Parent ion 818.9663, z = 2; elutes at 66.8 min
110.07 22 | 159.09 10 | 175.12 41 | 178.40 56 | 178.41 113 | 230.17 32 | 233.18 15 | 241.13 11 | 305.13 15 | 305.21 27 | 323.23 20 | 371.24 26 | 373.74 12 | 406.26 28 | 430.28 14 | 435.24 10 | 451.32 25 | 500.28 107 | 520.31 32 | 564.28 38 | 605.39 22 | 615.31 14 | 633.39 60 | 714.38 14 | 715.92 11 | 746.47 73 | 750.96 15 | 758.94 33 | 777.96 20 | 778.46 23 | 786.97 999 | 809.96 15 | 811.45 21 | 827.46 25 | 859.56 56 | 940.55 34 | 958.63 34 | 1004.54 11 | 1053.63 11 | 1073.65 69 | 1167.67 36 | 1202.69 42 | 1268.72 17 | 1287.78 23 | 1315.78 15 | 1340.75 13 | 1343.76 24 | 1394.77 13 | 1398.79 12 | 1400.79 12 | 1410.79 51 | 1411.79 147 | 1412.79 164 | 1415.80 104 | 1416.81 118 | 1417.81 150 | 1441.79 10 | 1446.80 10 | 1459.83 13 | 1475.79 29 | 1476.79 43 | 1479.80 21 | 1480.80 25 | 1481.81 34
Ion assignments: y1 175.12, y3 435.24, y4 564.28, y8 1004.54, b1 406.26, b2 520.31, b3 633.39, b4 746.47, b5 859.56, b6 958.63, b7 1073.65, b8 1202.69, b9 1315.78, y2-NH3 305.13, y3-CH4SO 371.24, y4-CH4SO 500.28, y5-CH4SO 615.31, y6-CH4SO 714.38, y7-CH4SO 827.46, y8-CH4SO 940.55, y9-CH4SO 1053.63, y10-CH4SO 1167.67, a3 605.39, a9 1287.78, precursor-CH4SO²⁺ 786.97, precursor-H2O²⁺ 809.96, whole tag 305.21
Suggested sequence: (+304.21)-TNILLVDEIM(+15.99)R, confident
Elemental formula: C65[13C]7H126N16[15N]2O22S
Calculated mass: 1635.9190 Da
Precursor error: -0.6 ppm
Bond coverage: 10 of 10
Precursor neutral mass: 1635.918 Da
Termini: one end was not made by the enzyme

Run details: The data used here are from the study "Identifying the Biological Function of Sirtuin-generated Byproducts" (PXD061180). Sample species: Homo sapiens. The sample: strain: HCT116; material: cell lysate; extract: soluble fraction after 48-58 °C heat gradient; multiplexed treatments: water control, O-acetyl-ADP-ribose, ADP-ribose, nicotinamide, NAD, AMP (1 mM each). Digestion enzyme: trypsin. Peptides were fragmented with HCD and the spectra were recorded on Orbitrap Fusion Lumos.